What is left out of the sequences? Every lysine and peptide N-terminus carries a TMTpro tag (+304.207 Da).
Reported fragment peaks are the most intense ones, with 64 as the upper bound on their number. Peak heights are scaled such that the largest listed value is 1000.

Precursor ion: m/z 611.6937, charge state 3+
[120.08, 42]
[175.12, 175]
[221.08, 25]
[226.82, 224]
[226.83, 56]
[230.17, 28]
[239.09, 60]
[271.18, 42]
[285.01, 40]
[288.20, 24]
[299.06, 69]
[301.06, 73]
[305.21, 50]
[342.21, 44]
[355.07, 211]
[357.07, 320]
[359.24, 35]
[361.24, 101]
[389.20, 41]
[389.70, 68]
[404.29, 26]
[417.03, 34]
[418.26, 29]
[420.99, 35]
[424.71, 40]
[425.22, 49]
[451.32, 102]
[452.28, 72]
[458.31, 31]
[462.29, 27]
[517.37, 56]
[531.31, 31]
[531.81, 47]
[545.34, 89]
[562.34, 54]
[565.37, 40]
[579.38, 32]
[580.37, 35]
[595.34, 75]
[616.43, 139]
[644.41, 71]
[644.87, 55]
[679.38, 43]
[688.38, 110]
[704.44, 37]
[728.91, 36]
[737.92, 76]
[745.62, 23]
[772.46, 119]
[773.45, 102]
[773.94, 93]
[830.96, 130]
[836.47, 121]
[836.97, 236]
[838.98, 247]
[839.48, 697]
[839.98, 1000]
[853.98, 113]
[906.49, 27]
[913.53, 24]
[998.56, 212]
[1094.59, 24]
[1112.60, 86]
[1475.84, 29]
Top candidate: FLRNPEQVSVALR
Reliability: 99%
Modified residues: only the fixed ones
Chemical formula: C76[13C]7H138N22[15N]2O22
Precursor mass error: -0.0 ppm
Share of listed intensity explained: 27%
Bonds covered: 11 of 12
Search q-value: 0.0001
Residues whose order the peaks leave open: P5-E6
Peak labels: 175.12 -> y1, 288.20 -> y2, 359.24 -> y3, 458.31 -> y4, 545.34 -> y5, 644.41 -> y6, 772.46 -> y7, 998.56 -> y9, 1112.60 -> y10, 452.28 -> b1, 565.37 -> b2, 361.24 -> b3 2+, 418.26 -> b4 2+, 531.31 -> b6 2+, 595.34 -> b7 2+, 644.87 -> b8 2+, 688.38 -> b9 2+, 737.92 -> b10 2+, 271.18 -> y2-NH3, 342.21 -> y3-NH3, 1094.59 -> y10-H2O, 704.44 -> b3-NH3, 679.38 -> b9-H2O 2+, 728.91 -> b10-H2O 2+, 120.08 -> imm(F), 305.21 -> whole tag

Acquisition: Proteins were proteolysed with trypsin. Instrument used: Orbitrap Fusion Lumos.